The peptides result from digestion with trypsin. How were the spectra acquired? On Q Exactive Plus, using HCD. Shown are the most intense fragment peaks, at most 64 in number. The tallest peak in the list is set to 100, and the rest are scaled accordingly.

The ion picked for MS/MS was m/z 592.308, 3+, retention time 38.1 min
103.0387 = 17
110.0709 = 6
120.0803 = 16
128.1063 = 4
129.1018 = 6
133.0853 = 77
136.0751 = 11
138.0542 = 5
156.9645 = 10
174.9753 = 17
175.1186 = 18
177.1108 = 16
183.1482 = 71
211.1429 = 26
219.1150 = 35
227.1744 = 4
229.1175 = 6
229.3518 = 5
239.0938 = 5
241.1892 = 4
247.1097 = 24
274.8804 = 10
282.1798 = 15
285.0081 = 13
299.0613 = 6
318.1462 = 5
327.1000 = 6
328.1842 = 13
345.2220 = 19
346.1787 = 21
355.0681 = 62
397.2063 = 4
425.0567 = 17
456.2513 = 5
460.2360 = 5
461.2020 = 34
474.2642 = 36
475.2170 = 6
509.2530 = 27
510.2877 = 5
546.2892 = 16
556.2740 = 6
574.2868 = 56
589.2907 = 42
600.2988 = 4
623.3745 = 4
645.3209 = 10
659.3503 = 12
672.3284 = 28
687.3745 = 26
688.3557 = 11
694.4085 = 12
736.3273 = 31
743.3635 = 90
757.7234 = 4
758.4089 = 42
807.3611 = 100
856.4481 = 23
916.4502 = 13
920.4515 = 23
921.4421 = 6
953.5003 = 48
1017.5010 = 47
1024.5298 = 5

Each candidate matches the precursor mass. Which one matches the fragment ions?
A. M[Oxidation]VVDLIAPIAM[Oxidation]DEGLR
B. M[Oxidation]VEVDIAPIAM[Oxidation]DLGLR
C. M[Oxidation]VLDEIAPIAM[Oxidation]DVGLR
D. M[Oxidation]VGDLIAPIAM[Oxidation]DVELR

Option A: M[Oxidation]VVDLIAPIAM[Oxidation]DEGLR. The number of matched b and y ions is 15 for A, 4 for B, 4 for C and 3 for D.

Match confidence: 99%
Explained peaks: y1 (175.1186) | int. PI-CO (183.1482) | int. PI (211.1429) | a2 (219.1150) | int. LI (227.1744) | int. DL (229.1175) | b2 (247.1097) | b3-CH4SO (282.1798) | int. VDL (328.1842) | y3 (345.2220) | b3 (346.1787) | b4-CH4SO (397.2063) | y4-H2O (456.2513) | b4 (461.2020) | y4 (474.2642) | y9^2 (509.2530) | b5-CH4SO (510.2877) | a5 (546.2892) | b5-H2O (556.2740) | b5 (574.2868) | y5 (589.2907) | b6-CH4SO (623.3745) | y6-CH4SO (672.3284) | b6 (687.3745) | b7-CH4SO (694.4085) | y6 (736.3273) | y7-CH4SO (743.3635) | b7 (758.4089) | y7 (807.3611) | y8-CH4SO (856.4481) | y8 (920.4515) | y9-CH4SO (953.5003) | y9 (1017.5010)